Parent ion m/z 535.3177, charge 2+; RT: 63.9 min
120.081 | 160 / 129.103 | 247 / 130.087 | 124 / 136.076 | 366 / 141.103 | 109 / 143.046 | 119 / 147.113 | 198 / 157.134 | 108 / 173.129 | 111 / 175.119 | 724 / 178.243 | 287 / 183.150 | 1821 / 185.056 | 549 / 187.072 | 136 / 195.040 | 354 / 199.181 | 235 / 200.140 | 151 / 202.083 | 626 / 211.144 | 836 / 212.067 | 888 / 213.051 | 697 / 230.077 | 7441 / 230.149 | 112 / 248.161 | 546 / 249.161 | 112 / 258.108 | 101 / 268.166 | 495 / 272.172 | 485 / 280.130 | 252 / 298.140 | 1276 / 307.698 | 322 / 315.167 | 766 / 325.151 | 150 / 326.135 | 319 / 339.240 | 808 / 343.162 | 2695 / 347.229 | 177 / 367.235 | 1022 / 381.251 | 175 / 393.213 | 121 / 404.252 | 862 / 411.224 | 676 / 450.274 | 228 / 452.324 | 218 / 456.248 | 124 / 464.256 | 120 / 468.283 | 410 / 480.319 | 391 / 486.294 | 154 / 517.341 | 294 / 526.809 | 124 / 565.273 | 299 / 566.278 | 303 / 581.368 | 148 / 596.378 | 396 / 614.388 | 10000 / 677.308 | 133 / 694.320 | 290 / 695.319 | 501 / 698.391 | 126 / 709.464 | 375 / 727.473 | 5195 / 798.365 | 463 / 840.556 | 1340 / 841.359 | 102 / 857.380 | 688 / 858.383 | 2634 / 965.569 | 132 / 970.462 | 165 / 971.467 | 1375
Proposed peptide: DNILPLGVTK
Chance of being right: 0.99
Modified residues: none | Formula: C48H84N12O15 | Bond coverage: 7 of 9 | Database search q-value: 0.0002 | Residues whose order the peaks leave open: D1-N2, P5-L6
Matched peaks: y1 = 147.113, y2 = 248.161, y3 = 347.229, y4 = 404.252, y6 = 614.388, y6++ = 307.698, y7 = 727.473, y8 = 840.556, b2 = 230.077, b3 = 343.162, b4 = 456.248, y1-H2O = 129.103, y1-NH3 = 130.087, y2-H2O = 230.149, y6-H2O = 596.378, y7-H2O = 709.464, b2-H2O = 212.067, b2-NH3 = 213.051, b3-H2O = 325.151, b3-NH3 = 326.135, a2 = 202.083, a3 = 315.167, prec-NH3++ = 526.809, internal LP-CO = 183.150, internal LP = 211.144, internal PLG = 268.166, internal PLGV = 367.235, internal LPLG = 381.251, internal PLGVT = 468.283

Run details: The material is from Moorella thermoacetica ATCC 39073. The sample: strain: ATCC 39073. Digestion of the proteins employed trypsin. Which instrument and fragmentation? Orbitrap Fusion Lumos and HCD.